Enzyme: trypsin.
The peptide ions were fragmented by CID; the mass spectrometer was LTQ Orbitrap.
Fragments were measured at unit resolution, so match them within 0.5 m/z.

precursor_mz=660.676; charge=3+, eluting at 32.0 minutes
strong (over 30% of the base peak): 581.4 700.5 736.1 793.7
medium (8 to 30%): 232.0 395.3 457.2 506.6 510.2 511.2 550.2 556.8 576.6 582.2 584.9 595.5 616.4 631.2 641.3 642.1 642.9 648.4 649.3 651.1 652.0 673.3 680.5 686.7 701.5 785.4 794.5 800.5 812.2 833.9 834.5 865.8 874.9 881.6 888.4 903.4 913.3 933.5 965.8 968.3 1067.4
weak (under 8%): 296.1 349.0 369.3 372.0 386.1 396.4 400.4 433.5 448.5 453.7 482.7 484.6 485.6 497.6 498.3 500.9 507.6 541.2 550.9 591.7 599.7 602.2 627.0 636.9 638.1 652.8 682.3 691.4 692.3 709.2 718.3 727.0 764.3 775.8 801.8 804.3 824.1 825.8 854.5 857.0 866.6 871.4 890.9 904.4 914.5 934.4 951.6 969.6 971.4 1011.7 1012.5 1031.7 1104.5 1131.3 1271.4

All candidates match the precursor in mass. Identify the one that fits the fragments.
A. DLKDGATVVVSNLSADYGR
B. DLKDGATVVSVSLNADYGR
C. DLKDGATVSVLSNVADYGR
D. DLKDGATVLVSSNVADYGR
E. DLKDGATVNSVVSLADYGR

Answer: D, DLKDGATVLVSSNVADYGR.

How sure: 99%
Fragment annotation: 232.0 y2+, 395.3 y3+, 396.4 y3+ iso1, 510.2 y4+, 550.2 b11++, 581.4 y5+, 584.9 y17+++ or b12-H2O++, 642.1 b13-H2O++, 651.1 b13++, 680.5 y6+, 700.5 b14++, 736.1 b15++, 793.7 b16++, 800.5 b8+, 874.9 b17++, 881.6 y8+, 903.4 b18++, 968.3 y9+, 1012.5 b10+, 1067.4 y10+